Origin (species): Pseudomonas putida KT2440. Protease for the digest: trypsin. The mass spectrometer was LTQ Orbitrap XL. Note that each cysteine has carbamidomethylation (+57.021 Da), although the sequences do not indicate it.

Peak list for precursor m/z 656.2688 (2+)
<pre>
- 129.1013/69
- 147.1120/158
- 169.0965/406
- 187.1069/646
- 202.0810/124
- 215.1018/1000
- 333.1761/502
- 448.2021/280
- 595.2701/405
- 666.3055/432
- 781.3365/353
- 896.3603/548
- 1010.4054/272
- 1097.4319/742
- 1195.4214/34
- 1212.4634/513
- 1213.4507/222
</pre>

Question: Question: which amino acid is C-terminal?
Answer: Lysine, K.

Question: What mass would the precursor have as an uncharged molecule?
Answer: From (m/z − 1.00728) × 2 we get 1310.523 Da.

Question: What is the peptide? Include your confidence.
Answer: VDSNDDAFDGEK - very strong

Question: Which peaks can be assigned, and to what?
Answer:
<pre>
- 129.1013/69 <y1-18>
- 147.1120/158 <y1>
- 169.0965/406 <?>
- 187.1069/646 <a2>
- 202.0810/124 <int SN>
- 215.1018/1000 <b2>
- 333.1761/502 <y3>
- 448.2021/280 <y4>
- 595.2701/405 <y5>
- 666.3055/432 <y6>
- 781.3365/353 <y7>
- 896.3603/548 <y8>
- 1010.4054/272 <y9>
- 1097.4319/742 <y10>
- 1195.4214/34 <y11-17>
- 1212.4634/513 <y11>
- 1213.4507/222 <?>
</pre>